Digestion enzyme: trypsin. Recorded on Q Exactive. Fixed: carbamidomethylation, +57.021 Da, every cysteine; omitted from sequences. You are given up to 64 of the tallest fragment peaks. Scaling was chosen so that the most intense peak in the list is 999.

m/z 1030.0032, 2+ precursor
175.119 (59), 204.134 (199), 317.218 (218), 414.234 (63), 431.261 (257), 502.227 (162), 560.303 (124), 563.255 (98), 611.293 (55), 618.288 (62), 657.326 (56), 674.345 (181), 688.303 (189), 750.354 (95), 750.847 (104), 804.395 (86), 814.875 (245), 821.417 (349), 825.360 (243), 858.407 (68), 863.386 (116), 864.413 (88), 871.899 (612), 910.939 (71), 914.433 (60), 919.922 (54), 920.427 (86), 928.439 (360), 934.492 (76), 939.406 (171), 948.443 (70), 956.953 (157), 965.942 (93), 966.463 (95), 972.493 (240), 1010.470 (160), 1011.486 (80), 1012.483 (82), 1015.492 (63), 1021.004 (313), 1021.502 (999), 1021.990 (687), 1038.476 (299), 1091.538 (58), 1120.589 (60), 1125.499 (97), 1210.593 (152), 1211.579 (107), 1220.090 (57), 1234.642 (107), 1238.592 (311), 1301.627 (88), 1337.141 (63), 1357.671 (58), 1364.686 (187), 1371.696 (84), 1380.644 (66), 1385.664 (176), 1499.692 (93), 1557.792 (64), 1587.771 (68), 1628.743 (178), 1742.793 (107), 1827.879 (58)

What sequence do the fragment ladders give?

The 2+ precursor ion, m/z 1030.0032, has neutral mass 2057.992 Da.

The y series is read from the C-terminus and starts from water plus a proton (19.018):
y2 204.134: +185.116 = maybe G + K; order not shown
y3 317.218: +113.084 = L/I
y4 431.261: +114.043 = N
y5 560.303: +129.042 = E
y6 674.345: +114.042 = N
y7 821.417: +147.072 = F
y8 934.492: +113.075 = L/I
y? 1120.589: +186.097 = maybe W, or S + V; order not shown
y? 1234.642: +114.053 = N
y? 1371.696: +137.054 = H
y? 1557.792: +186.096 = W
Subtracting the last y ion from MH+: 501.21 = a gap, left open

In the b series, reading runs from the N-terminus and begins at a proton (1.007):
b? 502.227: +501.220 = a gap, left open
b? 688.303: +186.076 = W
b? 825.360: +137.057 = H
b? 939.406: +114.046 = N
b? 1038.476: +99.070 = V
b? 1125.499: +87.023 = S
b? 1238.592: +113.093 = L/I
b? 1385.664: +147.072 = F
b? 1499.692: +114.028 = N
b? 1628.743: +129.051 = E
b? 1742.793: +114.050 = N
Difference between MH+ less water and the last b ion: 298.20 = a gap, left open

Together the steps give [501.220 Da]WHNVSLFNENL[185.116 Da], with each open stretch written as its mass. L = Leu or Ile.

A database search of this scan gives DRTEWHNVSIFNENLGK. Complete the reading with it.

501.220: DRTE, 501.218 by calculation
185.116: GK, 185.116 by calculation
Calculated mass 2057.992 Da; observed 2057.992 Da.

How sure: 99%
Identified fragments:
* 1021.502 = prec-NH3++
* 871.899 = b14++
* 928.439 = b15++
* 821.417 = y7
* 1021.004 = prec-H2O++
* 1238.592 = b10
* 1038.476 = b8
* 431.261 = y4
* 814.875 = b13++
* 825.360 = b6
* 972.493 = y16++
* 317.218 = y3
* 204.134 = y2
* 688.303 = b5
* 674.345 = y6
* 1628.743 = b13
* 1385.664 = b11
* 939.406 = b7
* 502.227 = b4
* 956.953 = b16++
* 1210.593 = a10
* 560.303 = y5
* 863.386 = b14-NH3++
* 1742.793 = b14
* 1234.642 = y11
* 563.255 = b9++
* 1125.499 = b9
* 750.354 = b12++
* 1499.692 = b12
* 804.395 = y7-NH3
* 920.427 = b15-NH3++ isotope
* 1371.696 = y12
* 934.492 = y8
* 948.443 = b16-NH3++
* 1557.792 = y13
* 414.234 = y4-NH3
* 1120.589 = y10
* 1357.671 = a11
* 657.326 = y6-NH3
* 611.293 = b10-NH3++
* 919.922 = b15-NH3++